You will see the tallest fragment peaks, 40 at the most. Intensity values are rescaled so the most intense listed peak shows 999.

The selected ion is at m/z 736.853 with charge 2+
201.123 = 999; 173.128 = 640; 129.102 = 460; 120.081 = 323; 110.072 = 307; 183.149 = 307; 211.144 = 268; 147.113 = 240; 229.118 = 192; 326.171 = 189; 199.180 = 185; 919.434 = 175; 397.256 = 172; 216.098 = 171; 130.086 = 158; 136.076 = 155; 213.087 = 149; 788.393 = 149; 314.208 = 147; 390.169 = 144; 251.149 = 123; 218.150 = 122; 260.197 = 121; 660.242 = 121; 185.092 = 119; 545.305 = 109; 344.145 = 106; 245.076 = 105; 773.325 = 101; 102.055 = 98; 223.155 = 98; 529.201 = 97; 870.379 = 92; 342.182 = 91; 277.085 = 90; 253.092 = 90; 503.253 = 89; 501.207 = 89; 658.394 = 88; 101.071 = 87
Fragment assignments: 147.113 [y1 +K] | 260.197 [y2 +I] | 397.256 [y3 +H] | 788.393 [y6 +FED] | 919.434 [y7 +M] | 229.118 [b2 +VE] | 344.145 [b3 +D] | 129.102 [y1-H2O] | 130.086 [y1-NH3] | 201.123 [a2] | 326.171 [int. DPL] | 342.182 [int. PLM] | 529.201 [int. FEDH] | 102.055 [imm E] | 110.072 [imm H] | 120.081 [imm F]
Likeliest peptide: VEDPLMFEDHIK
Certainty: 0.90
Modifications: none
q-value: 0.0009
From protein: Larval serum protein 1 beta chain (Lsp1beta, P11996)
Position in protein: 46-57
Observed mass: 1471.691 Da

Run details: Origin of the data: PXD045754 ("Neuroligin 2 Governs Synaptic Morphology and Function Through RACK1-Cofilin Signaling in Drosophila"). The sample under study is from Drosophila melanogaster. Conditions of this sample: extract: affinity pull-down. Proteins were cut into peptides with trypsin. Spectra from Q Exactive, fragmentation method HCD.